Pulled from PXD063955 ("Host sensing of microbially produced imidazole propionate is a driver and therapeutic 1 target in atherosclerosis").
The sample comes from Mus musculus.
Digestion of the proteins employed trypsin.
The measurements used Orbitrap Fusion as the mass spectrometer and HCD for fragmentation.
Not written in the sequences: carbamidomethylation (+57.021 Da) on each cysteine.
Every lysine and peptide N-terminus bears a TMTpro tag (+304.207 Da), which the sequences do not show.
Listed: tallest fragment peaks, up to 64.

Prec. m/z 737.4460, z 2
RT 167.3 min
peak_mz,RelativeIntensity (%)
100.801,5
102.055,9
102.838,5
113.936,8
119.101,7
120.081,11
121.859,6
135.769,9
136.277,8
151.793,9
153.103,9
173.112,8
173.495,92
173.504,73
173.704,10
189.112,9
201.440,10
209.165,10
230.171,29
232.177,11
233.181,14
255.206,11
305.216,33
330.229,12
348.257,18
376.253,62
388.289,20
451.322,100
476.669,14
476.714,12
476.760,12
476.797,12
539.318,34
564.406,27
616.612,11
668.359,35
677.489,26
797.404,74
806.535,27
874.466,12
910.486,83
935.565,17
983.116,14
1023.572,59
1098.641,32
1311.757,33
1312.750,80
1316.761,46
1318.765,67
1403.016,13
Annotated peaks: 451.322 -> y1, 910.486 -> b5, 797.404 -> b4, 1023.572 -> b6, 668.359 -> b3, 539.318 -> b2, 305.216 -> intact tag, 806.535 -> y4, 564.406 -> y2, 677.489 -> y3, 935.565 -> y5, 120.081 -> F immonium, 102.055 -> E immonium
Proposed peptide: FSEELLK
Assignment confidence: 95%
Modifications: only the fixed ones
Elemental formula: C56[13C]14H114N10[15N]4O19
Error: +2.6 ppm
Intensity explained: 40%
Stretches of unproven order: F1-S2